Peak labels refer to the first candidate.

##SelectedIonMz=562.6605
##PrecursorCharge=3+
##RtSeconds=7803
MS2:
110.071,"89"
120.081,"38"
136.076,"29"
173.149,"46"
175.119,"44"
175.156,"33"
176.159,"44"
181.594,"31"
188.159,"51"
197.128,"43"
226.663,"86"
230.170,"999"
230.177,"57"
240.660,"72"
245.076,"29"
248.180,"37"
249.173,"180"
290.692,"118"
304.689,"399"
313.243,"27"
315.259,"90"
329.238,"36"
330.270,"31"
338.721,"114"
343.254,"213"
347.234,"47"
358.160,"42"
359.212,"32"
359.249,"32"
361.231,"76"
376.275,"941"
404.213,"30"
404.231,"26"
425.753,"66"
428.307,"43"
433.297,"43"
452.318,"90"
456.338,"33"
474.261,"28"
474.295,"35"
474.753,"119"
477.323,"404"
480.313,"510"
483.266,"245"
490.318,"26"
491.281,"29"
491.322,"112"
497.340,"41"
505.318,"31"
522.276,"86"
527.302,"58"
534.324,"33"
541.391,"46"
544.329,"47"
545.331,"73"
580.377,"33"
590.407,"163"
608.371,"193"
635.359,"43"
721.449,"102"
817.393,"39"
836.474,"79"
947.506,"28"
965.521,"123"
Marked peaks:
y1: 376.275
y2: 477.323
y3: 590.407
y5: 836.474
b1: 343.254
b2: 480.313
b2++: 240.660
b3: 608.371
b3++: 304.689
b4: 721.449
b4++: 361.231
b5++: 425.753
b6: 965.521
b6++: 483.266
y1-NH3: 359.249
b6-H2O: 947.506
b6-H2O++: 474.261
b6-NH3++: 474.753
a1: 315.259
a2: 452.318
a3: 580.377
ED internal: 245.076
LED internal: 358.160
Imm-H: 110.071
tag ion: 230.170
Ranked matches:
  [TMT6plex]-LHQLEDMLTK[TMT6plex]: 99%
Modifications: a TMT 6/10/11-plex tag on the N-terminus and a TMT 6/10/11-plex tag on K10; Calculated mass: 1684.9588 Da; Share of listed intensity explained: 72%; Bond coverage: 9 of 9; Stretches of unproven order: none

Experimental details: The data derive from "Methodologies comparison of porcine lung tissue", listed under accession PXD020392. The origin of the sample is Sus scrofa domesticus. Recorded for this sample: material: lung tissue; tmt mix: control and hydrogen sulfide inhalation lung samples; fraction: fraction 4. Protease: trypsin. Data were collected with HCD fragmentation on Orbitrap Fusion Lumos.